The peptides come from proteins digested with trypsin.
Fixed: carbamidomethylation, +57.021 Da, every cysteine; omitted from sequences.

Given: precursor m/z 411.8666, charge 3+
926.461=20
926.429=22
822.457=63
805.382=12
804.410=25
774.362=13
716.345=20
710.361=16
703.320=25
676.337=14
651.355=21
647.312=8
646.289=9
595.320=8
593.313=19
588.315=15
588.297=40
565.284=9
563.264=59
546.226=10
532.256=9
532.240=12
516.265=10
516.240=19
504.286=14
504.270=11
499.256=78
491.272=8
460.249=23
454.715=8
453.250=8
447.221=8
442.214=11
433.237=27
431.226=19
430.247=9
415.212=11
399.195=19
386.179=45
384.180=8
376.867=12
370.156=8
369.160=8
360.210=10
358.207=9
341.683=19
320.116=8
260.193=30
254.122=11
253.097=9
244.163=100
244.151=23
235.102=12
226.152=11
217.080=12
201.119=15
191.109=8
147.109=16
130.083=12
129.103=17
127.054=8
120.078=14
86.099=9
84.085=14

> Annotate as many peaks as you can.
86.099	Imm-L/I
129.103	y1-18
244.163	y2
254.122	b2-17
386.179	b3
460.249	y4
499.256	b4
532.256	internal RDLM[Oxidation]
588.297	y6
646.289	b5
703.320	b6
710.361	b7-64
774.362	b7
926.429	b9-64

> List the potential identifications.
NRDLM[Oxidation]GATDPK (confidence 0.99)

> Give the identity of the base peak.
m/z 244.163: y2, the last 2 residues (PK), charge 1+.

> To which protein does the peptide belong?
Nucleoside diphosphate kinase (ndk, P56075, Helicobacter pylori), residues 85 to 95.